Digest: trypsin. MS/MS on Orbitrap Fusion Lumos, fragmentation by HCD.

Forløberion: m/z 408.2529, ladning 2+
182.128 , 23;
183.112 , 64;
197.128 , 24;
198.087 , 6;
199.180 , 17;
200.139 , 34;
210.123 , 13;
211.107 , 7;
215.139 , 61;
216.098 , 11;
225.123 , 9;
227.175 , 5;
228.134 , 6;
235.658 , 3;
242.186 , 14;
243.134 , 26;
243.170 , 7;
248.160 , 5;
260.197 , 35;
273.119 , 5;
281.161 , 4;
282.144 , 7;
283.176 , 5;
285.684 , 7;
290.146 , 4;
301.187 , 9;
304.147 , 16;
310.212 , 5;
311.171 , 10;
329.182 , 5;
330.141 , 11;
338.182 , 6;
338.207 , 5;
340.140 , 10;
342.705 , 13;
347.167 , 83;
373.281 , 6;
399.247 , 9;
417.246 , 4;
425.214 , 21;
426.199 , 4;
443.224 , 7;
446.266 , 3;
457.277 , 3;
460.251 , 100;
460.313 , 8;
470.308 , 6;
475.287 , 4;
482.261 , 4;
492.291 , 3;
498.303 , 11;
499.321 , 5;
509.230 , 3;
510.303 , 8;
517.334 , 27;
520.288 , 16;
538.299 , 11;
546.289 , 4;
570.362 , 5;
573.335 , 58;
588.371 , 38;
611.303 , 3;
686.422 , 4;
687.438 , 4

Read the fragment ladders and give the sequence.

The precursor is at m/z 408.2529, its charge is 2+, and its neutral mass is 814.491 Da.

For the y series, read from the C-terminus and start from water plus a proton (19.018):
y2 260.197: +241.179 = a gap consistent with K + L/I
y3 373.281: +113.084 = L/I
y4 460.313: +87.032 = S
y5 517.334: +57.021 = G
y6 588.371: +71.037 = A
y7 687.438: +99.067 = V
Step from the last y ion to MH+: 128.06 = Q

b fragments, read from the N-terminus, starting with one proton (1.007):
b2 228.134: +227.127 = a gap consistent with A + R, or L/I + N, or Q + V
b(n) 443.224: +215.090 = a gap consistent with N + T, or Q + S
Gap from the last b ion to MH+ - H2O: 354.26 = a gap (residues unknown)

Combined: QVAGSL<241.179>. These steps give only the mass of each gap. Mass does not tell L from I, so L stands for either.

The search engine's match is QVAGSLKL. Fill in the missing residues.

- KL: calculated 241.179, observed 241.179
The peptide's calculated mass is 814.491 Da.

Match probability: 99%
Assigned peaks: 198.087 = AGS-H2O internal, 200.139 = a2, 210.123 = b2-H2O, 211.107 = b2-NH3, 216.098 = AGS internal, 228.134 = b2, 242.186 = y2-H2O, 243.170 = y2-NH3, 260.197 = y2, 281.161 = b3-H2O, 282.144 = b3-NH3, 285.684 = y6-H2O^2+, 329.182 = AGSL internal, 338.182 = b4-H2O, 342.705 = b7^2+, 373.281 = y3, 399.247 = prec-H2O^2+, 425.214 = b5-H2O, 426.199 = b5-NH3, 443.224 = b5, 460.313 = y4, 499.321 = y5-H2O, 517.334 = y5, 538.299 = b6-H2O, 570.362 = y6-H2O, 588.371 = y6, 687.438 = y7